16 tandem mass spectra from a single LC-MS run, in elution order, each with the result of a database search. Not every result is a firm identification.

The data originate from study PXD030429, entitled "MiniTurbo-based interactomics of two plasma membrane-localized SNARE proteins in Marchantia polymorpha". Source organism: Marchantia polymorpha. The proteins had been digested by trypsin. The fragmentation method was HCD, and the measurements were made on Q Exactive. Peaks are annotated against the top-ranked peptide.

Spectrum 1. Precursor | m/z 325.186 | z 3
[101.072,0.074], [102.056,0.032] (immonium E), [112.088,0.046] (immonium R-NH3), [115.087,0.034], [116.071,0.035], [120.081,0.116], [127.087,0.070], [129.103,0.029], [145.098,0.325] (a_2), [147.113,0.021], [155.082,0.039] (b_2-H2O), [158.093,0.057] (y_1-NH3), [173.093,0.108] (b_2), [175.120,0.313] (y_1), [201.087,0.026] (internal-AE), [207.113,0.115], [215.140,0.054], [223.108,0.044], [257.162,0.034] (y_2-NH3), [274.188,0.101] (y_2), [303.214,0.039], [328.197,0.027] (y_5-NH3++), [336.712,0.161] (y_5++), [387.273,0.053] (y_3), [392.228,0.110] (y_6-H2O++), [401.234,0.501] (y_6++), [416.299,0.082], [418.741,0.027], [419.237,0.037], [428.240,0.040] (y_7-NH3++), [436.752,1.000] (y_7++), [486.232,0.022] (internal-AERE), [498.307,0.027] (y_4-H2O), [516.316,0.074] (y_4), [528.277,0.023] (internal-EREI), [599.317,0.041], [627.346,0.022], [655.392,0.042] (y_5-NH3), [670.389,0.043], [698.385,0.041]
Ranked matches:
- TAEREIVR - 0.99

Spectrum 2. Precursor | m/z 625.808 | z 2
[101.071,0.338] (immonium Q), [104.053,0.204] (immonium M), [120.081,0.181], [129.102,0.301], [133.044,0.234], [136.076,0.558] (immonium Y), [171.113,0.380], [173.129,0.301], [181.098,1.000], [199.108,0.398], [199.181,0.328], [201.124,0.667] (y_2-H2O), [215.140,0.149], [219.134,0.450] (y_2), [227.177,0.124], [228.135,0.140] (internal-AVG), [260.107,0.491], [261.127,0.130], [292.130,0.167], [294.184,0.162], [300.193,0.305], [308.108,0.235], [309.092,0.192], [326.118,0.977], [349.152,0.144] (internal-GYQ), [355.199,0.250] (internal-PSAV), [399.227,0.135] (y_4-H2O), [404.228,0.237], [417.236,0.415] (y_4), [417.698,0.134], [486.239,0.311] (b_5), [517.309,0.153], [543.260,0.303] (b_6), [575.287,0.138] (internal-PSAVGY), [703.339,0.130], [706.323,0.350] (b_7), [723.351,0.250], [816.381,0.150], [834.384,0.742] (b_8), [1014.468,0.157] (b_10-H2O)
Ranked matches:
- MPSAVGYQPTLS - 0.90

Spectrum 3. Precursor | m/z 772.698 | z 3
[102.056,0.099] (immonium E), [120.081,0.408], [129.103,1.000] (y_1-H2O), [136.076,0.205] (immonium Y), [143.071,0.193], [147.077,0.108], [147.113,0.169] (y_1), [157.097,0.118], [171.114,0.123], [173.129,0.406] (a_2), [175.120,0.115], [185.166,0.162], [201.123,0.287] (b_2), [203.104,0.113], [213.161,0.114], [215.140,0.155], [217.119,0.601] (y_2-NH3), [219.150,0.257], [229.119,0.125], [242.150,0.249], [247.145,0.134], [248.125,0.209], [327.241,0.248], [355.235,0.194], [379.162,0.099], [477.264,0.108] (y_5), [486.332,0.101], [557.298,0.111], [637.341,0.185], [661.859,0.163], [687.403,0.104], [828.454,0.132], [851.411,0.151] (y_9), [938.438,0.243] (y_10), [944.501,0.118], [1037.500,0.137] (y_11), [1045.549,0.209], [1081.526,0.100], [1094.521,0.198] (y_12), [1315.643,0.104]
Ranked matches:
- ISEDVQ[+0.9840]EGYSIGVSSASEAATSK - 0.70
- ISEDVQEGYSIGVSSASEAATSK with an M+1 precursor - 0.20
Either deamidation, or the instrument picked a heavier isotope.

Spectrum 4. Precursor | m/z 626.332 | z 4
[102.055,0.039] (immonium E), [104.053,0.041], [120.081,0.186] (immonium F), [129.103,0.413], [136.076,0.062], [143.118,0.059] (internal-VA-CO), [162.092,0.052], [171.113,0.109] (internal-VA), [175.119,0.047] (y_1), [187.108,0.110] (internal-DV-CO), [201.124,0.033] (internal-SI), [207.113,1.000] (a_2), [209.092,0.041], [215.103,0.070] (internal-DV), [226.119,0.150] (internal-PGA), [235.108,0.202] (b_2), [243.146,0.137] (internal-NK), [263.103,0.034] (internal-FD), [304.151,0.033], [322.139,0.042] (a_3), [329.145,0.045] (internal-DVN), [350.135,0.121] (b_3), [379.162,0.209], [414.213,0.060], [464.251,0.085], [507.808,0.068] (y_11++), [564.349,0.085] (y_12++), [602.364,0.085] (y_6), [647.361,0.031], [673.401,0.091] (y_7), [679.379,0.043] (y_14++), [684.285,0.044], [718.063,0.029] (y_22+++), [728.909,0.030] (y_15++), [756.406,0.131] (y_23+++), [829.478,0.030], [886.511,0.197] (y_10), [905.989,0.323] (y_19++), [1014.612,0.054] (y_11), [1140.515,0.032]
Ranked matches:
- SFDVNKPGAEVDDIKGGVAGGSILR with an M+1 precursor - 0.98

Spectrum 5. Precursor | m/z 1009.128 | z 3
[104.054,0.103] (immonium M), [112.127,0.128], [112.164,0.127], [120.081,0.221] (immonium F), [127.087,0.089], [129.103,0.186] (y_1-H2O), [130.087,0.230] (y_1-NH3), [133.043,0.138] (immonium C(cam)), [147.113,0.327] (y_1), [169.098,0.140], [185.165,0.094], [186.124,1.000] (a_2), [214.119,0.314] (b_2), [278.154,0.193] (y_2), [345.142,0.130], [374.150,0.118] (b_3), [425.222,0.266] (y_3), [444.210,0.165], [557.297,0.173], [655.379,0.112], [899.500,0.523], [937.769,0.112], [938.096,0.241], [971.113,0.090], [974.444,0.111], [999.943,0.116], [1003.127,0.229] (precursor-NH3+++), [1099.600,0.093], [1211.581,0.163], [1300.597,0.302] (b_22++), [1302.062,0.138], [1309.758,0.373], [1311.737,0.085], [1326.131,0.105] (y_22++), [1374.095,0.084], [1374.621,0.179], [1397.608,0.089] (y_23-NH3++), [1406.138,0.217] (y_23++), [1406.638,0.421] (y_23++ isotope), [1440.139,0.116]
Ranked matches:
- NVC[+57.0215]TEAGMFAIRNERDYVTQEDFMK with an M+1 precursor - 0.60
- anything else - 0.40

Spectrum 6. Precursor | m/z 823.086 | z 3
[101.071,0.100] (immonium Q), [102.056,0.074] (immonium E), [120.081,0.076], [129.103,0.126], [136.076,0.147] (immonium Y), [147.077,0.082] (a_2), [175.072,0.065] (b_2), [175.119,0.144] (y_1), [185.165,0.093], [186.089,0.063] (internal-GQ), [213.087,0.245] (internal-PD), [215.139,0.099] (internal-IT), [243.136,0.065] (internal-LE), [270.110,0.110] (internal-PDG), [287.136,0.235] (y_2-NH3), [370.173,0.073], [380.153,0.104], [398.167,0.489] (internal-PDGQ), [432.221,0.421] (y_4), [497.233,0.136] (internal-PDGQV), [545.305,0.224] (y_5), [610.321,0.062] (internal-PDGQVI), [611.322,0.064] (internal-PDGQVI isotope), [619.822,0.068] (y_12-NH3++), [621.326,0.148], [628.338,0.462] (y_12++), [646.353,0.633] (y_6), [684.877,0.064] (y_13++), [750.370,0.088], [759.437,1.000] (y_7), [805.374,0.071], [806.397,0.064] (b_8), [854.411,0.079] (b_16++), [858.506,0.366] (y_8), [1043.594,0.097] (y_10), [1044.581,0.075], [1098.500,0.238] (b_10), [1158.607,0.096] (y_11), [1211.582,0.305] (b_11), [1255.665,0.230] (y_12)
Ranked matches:
- SSSSLEKSYELPDGQVITIGAER with an M+1 precursor - 0.99

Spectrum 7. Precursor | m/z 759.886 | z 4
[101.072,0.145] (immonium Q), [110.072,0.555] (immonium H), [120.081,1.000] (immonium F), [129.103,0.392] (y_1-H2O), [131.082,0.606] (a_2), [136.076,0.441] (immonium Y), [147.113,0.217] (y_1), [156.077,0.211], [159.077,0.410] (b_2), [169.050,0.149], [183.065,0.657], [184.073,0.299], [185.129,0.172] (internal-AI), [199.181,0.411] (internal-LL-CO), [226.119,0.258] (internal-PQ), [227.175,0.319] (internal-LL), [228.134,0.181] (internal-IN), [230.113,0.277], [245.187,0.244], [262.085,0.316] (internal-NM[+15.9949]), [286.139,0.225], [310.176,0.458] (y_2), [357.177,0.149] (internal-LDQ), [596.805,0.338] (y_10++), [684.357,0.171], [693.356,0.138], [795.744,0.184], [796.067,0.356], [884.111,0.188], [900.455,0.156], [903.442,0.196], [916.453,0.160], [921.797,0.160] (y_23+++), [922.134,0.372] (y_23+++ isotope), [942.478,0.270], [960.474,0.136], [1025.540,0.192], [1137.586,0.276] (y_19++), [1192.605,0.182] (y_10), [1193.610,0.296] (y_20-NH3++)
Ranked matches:
- SAINM[+15.9949]VEPQHLDQLLHPQFENPAVYK with an M+2 precursor - 0.60
- anything else - 0.40

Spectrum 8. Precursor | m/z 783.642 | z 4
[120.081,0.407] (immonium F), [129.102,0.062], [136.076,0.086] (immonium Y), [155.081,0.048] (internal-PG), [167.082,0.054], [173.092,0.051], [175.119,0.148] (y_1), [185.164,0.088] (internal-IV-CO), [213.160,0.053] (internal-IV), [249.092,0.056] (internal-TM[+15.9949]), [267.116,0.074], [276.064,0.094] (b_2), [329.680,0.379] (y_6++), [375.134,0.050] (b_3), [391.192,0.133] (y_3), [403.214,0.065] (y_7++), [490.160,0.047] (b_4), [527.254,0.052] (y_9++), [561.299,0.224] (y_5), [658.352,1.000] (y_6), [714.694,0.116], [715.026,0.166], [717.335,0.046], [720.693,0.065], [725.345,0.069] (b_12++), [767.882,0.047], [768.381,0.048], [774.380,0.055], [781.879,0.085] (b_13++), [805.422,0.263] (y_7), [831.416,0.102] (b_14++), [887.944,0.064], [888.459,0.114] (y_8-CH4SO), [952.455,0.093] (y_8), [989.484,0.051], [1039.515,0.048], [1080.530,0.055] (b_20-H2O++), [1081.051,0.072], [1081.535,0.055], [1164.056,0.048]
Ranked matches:
- C[+57.0215]DVDIRKDLYGNIVLSGGTTM[+15.9949]FPGISER with an M+2 precursor - 0.99

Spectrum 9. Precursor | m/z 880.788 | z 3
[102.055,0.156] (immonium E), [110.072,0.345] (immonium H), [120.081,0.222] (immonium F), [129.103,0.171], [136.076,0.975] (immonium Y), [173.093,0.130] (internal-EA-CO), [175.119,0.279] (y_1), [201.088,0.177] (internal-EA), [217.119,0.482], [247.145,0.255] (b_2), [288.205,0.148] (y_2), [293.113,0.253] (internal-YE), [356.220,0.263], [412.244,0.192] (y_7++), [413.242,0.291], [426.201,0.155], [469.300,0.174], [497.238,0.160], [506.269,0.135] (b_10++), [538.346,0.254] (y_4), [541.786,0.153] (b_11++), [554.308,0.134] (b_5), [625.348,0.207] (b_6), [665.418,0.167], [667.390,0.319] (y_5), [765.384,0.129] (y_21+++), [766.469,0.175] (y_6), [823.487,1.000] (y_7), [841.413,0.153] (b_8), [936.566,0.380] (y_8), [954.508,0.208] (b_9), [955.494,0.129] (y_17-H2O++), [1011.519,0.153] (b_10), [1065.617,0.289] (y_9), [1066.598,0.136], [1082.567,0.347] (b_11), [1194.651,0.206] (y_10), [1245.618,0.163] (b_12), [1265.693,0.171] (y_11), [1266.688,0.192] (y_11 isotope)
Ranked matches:
- VFVHAASEIGAYEAEEIGVEHLLR with an M+1 precursor - 0.99

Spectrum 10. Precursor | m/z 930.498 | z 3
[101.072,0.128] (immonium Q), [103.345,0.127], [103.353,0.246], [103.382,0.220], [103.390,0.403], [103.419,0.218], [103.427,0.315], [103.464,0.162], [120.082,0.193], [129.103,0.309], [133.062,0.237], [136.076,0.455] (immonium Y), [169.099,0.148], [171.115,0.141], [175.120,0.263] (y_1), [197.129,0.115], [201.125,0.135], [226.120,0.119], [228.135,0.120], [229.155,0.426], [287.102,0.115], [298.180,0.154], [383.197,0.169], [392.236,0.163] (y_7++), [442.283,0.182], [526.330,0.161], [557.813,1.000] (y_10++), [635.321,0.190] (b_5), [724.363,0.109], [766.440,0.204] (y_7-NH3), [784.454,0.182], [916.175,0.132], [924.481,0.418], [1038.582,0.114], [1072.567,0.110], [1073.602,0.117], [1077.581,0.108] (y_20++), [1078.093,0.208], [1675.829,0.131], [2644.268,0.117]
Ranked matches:
- RSVYEPMQTGLIAIDSMIPIGRGQR with an M+1 precursor - 0.60
- anything else - 0.40

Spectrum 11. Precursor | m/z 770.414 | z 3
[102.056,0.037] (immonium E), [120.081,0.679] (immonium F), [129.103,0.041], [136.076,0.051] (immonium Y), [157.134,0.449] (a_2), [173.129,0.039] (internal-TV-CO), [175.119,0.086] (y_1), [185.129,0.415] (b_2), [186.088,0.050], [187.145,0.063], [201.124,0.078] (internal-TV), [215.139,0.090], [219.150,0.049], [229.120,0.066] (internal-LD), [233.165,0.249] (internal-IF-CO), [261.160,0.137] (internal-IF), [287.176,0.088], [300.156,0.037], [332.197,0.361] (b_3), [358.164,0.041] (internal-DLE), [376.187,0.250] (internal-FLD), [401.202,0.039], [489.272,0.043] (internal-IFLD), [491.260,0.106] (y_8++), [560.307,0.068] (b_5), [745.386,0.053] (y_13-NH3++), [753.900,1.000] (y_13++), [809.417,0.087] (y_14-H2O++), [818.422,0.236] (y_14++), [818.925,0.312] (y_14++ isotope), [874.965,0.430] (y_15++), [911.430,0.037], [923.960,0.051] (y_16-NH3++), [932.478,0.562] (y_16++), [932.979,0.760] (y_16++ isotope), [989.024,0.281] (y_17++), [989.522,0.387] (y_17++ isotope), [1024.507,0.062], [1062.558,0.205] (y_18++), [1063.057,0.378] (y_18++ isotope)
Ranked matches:
- AIFLDLEPTVIDEVRTGTYR with an M+1 precursor - 0.90

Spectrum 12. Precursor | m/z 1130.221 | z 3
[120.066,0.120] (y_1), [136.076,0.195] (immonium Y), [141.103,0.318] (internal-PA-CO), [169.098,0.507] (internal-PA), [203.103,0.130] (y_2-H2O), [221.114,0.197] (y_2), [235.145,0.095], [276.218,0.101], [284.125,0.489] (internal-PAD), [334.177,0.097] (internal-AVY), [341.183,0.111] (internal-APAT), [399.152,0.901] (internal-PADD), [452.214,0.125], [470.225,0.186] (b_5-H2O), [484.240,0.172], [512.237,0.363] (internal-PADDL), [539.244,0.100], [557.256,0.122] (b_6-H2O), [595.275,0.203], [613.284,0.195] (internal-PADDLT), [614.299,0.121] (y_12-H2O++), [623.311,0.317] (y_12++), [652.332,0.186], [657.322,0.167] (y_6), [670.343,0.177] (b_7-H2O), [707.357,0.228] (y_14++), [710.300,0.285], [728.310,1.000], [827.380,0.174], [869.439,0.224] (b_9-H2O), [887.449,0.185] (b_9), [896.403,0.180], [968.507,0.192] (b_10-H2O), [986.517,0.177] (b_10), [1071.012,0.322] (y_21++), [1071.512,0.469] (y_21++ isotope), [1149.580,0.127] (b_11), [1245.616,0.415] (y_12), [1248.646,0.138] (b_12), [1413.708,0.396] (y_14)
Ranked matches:
- EGSITSIQAVYVPADDLTDPAPATTFAHLDATT - 0.90

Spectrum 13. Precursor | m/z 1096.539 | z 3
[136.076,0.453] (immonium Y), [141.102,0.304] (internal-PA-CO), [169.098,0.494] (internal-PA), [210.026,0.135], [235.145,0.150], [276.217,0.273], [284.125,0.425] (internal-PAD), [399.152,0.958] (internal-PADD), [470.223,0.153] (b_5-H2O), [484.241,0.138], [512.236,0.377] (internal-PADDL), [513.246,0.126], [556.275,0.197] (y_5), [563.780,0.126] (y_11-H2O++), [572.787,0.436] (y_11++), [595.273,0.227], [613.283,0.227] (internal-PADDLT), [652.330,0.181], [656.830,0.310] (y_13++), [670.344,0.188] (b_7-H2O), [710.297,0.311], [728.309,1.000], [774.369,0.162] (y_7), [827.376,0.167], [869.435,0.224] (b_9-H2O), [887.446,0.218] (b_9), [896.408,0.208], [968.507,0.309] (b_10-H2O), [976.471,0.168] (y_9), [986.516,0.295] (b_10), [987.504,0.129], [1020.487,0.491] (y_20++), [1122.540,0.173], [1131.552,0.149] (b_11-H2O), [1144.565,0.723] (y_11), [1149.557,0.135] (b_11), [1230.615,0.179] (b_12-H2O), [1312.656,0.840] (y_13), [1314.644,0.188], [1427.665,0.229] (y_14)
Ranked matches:
- EGSITSIQAVYVPADDLTDPAPATTFAHLDAT - 0.90

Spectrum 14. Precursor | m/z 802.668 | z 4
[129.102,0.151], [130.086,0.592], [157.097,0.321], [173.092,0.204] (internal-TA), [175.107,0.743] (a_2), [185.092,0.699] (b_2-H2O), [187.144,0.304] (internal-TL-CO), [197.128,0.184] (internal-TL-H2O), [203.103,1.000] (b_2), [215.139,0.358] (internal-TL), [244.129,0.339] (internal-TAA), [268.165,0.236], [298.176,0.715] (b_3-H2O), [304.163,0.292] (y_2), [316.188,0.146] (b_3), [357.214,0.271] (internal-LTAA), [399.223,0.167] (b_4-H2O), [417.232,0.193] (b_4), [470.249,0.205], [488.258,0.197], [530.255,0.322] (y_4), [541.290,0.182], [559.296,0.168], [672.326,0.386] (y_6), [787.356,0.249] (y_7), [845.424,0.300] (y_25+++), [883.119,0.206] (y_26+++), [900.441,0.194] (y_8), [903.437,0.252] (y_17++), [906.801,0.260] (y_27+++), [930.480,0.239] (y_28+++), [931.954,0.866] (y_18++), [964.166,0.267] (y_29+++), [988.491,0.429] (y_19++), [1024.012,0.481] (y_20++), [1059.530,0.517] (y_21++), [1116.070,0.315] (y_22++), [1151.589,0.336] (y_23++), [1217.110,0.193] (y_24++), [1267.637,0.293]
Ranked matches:
- TTLTAALTMALAAIGGGAGKKYEDIDAAPEER with an M+2 precursor - 0.99

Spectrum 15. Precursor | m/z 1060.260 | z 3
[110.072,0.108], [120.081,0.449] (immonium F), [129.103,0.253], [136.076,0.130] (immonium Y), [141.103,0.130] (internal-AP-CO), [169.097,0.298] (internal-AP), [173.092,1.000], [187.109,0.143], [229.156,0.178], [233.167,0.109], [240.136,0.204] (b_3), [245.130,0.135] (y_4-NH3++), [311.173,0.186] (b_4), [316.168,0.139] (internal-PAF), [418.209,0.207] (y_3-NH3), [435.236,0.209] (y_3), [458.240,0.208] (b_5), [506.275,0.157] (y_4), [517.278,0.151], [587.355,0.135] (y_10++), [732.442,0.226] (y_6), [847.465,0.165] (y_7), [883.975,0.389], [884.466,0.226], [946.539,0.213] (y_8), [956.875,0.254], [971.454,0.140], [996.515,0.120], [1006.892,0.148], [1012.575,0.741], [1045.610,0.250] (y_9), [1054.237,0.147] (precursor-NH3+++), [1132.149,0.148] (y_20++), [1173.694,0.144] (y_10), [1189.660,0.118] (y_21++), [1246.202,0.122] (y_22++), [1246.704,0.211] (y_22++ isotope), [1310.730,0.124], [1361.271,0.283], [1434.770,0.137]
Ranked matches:
- AAPAFTQLDTKLSIFETGIKVVDLLAPYR with an M+1 precursor - 0.80
- AAPAFTQ[+0.9840]LDTKLSIFETGIKVVDLLAPYR - 0.05
Either deamidation, or the instrument picked a heavier isotope.

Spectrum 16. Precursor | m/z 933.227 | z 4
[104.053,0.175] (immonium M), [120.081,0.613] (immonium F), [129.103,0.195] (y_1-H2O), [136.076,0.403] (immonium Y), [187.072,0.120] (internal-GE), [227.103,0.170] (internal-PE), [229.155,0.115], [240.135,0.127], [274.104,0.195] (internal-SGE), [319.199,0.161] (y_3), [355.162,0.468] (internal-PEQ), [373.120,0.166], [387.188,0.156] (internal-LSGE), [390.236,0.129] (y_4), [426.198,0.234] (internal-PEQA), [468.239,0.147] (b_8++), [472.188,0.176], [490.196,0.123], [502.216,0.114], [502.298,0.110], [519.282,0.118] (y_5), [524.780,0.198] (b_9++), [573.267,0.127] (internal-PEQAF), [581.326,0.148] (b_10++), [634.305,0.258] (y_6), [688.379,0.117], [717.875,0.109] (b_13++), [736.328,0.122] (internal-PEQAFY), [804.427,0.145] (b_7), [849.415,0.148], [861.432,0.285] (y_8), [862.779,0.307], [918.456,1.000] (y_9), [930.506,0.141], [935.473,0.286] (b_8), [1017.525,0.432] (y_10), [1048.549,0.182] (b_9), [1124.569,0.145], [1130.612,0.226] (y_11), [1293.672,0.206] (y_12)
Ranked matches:
- ETIKGFQMILSGELDSLPEQAFYLVGNIDEATAK with an M+2 precursor - 0.90